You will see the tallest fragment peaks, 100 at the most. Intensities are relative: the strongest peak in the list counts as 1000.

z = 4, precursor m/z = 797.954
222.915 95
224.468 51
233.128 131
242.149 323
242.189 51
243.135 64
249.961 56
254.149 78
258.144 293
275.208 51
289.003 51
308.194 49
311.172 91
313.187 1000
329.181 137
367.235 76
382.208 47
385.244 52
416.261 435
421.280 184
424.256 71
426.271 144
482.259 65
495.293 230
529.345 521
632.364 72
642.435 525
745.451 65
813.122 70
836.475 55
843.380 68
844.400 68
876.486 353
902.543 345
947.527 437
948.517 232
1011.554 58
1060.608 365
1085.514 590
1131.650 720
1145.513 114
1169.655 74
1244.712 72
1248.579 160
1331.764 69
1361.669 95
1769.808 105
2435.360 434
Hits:
1. ALQLSLGAPPLIKPDGANTSIALAMLEVEKK - 90%
Modifications: none
Elemental formula: C143H246N36O43S
Share of listed intensity explained: 56%
Bond coverage: 13 of 30
Taxon: Nitrososphaera viennensis
Measured neutral mass: 3187.787 Da
Stretches of unproven order: A1-Q3, S5-A8, P10-T19, E27-E29
Peak identities: [(275.21, "y2"), (632.36, "y5"), (745.45, "y6"), (876.49, "y7"), (947.53, "y8"), (1060.61, "y9"), (1131.65, "y10"), (1244.71, "y11"), (1331.76, "y12"), (1169.66, "y22++"), (2435.36, "y23"), (313.19, "b3"), (426.27, "b4"), (495.29, "b5-H2O"), (242.15, "int(LQ)"), (243.14, "int(LE)"), (258.14, "int(EK)"), (308.19, "int(PPL)"), (311.17, "int(QLS-H2O)"), (329.18, "int(QLS)"), (385.24, "int(SIAL)"), (421.28, "int(PPLI)")]

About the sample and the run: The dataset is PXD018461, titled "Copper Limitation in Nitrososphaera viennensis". In terms of species, the sample is from Nitrososphaera viennensis EN76. Sample conditions: strain: EN76; material: cells; treatment: copper limitation (TETA chelator); time: 13 days; extract: TRIzol protein extract. Digestion: trypsin. For these measurements the instrument was Q Exactive Plus. Fragment m/z values are singly charged equivalents where a charge could be assigned, and as recorded otherwise.